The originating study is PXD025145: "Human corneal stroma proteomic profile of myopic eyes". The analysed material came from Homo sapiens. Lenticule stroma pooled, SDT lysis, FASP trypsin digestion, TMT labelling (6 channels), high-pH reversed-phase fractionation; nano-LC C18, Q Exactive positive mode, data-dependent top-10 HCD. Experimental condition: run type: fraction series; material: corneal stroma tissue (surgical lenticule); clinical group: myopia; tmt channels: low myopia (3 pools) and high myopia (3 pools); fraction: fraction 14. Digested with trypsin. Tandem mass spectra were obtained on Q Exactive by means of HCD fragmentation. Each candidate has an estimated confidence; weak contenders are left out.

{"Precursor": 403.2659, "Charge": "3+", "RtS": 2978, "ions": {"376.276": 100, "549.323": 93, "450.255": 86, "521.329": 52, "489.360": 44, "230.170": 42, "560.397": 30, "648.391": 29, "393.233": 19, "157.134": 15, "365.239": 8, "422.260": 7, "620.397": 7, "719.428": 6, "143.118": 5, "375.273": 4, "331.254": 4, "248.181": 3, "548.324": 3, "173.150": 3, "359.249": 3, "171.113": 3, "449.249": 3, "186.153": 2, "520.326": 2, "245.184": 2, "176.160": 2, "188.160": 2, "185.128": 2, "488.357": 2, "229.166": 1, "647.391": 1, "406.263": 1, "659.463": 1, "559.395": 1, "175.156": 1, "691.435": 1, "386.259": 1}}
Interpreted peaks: 143.118 is internal-VA-28, 157.134 is internal-AL-28, 171.113 is internal-VA, 185.128 is internal-AL, 230.170 is cleaved tag, 245.184 is y2^2, 359.249 is y1-17, 365.239 is a1, 376.276 is y1, 393.233 is b1, 422.260 is a2, 450.255 is b2, 489.360 is y2, 521.329 is a3, 549.323 is b3, 560.397 is y3, 620.397 is a4, 648.391 is b4, 659.463 is y4, 691.435 is a5, 719.428 is b5
Likeliest peptide: [TMT6plex]-YGVVALK[TMT6plex]
Confidence: 99%
Lower-ranked matches: none found
PTMs: a TMT 6/10/11-plex tag on the N-terminus and a TMT 6/10/11-plex tag on K7; Chemical formula: C52[13C]8H100N10[15N]2O13; Theoretical neutral mass: 1206.7742 Da; Matched intensity: 94%; Bonds covered: 6 of 6; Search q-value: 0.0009; From protein: Collagen alpha-3(VI) chain (COL6A3, P12111); Measured neutral mass: 1206.776 Da